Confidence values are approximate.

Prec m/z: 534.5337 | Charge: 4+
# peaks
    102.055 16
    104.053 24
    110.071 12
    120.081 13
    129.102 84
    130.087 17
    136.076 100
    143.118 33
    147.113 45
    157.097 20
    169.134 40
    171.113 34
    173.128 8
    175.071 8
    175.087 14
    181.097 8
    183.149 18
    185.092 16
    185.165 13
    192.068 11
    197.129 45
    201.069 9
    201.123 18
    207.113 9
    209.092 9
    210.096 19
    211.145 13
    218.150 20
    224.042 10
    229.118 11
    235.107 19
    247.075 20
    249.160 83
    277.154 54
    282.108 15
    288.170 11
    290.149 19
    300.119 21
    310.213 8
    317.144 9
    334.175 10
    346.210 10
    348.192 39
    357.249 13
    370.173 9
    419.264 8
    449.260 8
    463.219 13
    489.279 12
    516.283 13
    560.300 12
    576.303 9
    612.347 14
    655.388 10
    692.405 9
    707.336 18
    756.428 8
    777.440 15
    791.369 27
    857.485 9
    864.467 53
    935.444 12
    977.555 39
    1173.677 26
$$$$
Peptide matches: {"IYAVEPSDSPVLSGGKPGPHK": "90%"}
Modifications: none
Theoretical neutral mass: 2134.1059 Da
Precursor error: -0.1 ppm
Bonds covered: 8 of 20
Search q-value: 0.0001
From protein: Cysteine synthase (cysK, P37887)
Location: 200-220
Protein's organism: Bacillus subtilis
Precursor neutral mass: 2134.106 Da
Matched peaks: 147.113: y1, 777.440: y8, 864.467: y9, 977.555: y10, 489.279: y10 2+, 1173.677: y12, 277.154: b2, 348.192: b3, 576.303: b5, 129.102: y1-H2O, 130.087: y1-NH3, 249.160: a2, 282.108: internal-PSD-H2O, 300.119: internal-PSD, 310.213: internal-PVL, 334.175: internal-YAV, 463.219: internal-YAVE, 102.055: Imm-E, 110.071: Imm-H, 136.076: Imm-Y

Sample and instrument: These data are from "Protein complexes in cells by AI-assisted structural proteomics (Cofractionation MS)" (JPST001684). In terms of species, the sample is from Bacillus subtilis subsp. subtilis str. 168. Sample conditions: strain: 168. The digestion used trypsin. MS instrument: Q Exactive.